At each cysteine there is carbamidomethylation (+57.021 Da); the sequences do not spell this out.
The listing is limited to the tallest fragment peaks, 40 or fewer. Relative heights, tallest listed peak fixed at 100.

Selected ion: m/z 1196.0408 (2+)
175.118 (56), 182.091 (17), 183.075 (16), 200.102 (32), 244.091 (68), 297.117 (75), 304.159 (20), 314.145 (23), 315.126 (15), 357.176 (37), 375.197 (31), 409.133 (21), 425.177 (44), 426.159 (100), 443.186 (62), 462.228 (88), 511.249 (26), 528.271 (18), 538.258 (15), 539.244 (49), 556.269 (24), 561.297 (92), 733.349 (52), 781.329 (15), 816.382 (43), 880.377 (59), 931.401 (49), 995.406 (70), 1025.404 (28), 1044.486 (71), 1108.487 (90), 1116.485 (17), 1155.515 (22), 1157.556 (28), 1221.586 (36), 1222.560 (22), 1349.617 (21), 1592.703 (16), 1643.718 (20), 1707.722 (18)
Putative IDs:
1) QANEIQDNEQILDM(+15.99)GDVSAER (99%)
PTMs: oxidation on M14; Formula: C95H155N29O41S; Precursor error: +0.6 ppm; Explained intensity: 86%; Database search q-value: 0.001; Measured neutral mass: 2390.067 Da
Peaks accounted for:
| m/z | ion |
|---|---|
| 175.118 | y1 +R |
| 304.159 | y2 +E |
| 375.197 | y3 +A |
| 462.228 | y4 +S |
| 561.297 | y5 +V |
| 733.349 | y7 +GD |
| 880.377 | y8 +M(+15.99) |
| 995.406 | y9 +D |
| 1108.487 | y10 +L |
| 1349.617 | y12 +QI |
| 1592.703 | y14 +NE |
| 200.102 | b2 +QA |
| 314.145 | b3 +N |
| 443.186 | b4 +E |
| 556.269 | b5 +I |
| 816.382 | y8-CH4SO |
| 931.401 | y9-CH4SO |
| 1044.486 | y10-CH4SO |
| 182.091 | b2-H2O |
| 183.075 | b2-NH3 |
| 297.117 | b3-NH3 |
| 425.177 | b4-H2O |
| 426.159 | b4-NH3 |
| 538.258 | b5-H2O |
| 539.244 | b5-NH3 |
| 1025.404 | b9-NH3 |
| 528.271 | a5 |
| 244.091 | int NE |
| 315.126 | int ANE |
| 357.176 | int NEI |

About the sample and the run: The digestion used trypsin. Acquired on Q Exactive HF-X.